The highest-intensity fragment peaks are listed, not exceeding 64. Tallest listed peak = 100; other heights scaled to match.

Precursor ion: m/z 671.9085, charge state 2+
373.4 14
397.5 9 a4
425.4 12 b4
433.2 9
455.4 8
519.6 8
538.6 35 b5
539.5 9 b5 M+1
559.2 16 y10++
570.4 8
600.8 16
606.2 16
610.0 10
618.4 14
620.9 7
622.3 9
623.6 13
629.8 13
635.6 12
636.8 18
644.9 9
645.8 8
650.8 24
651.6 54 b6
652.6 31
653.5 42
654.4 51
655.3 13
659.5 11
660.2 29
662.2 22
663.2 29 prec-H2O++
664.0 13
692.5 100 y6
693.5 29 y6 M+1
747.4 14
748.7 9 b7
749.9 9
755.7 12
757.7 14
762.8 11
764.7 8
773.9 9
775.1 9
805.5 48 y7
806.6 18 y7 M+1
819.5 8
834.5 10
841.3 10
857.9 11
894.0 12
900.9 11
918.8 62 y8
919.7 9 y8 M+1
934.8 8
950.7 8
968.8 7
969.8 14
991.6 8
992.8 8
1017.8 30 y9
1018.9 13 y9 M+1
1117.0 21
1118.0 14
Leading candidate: LIVVILPSFGER - 99%
Mods: none; Calculated monoisotopic mass: 1341.8020 Da; Cleavages seen: 6 of 11; Order taken from the database: S8-R12

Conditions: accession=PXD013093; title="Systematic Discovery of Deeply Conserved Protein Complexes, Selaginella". The origin of the sample is Selaginella moellendorffii. Recorded for this sample: run type: fraction series; material: green tissue; extract: native protein extract, size exclusion chromatography; fraction: SEC fraction 03. The protease here was trypsin. What were the spectra measured on? Orbitrap Fusion Lumos. Low-resolution MS/MS; allow 0.5 m/z on fragment masses.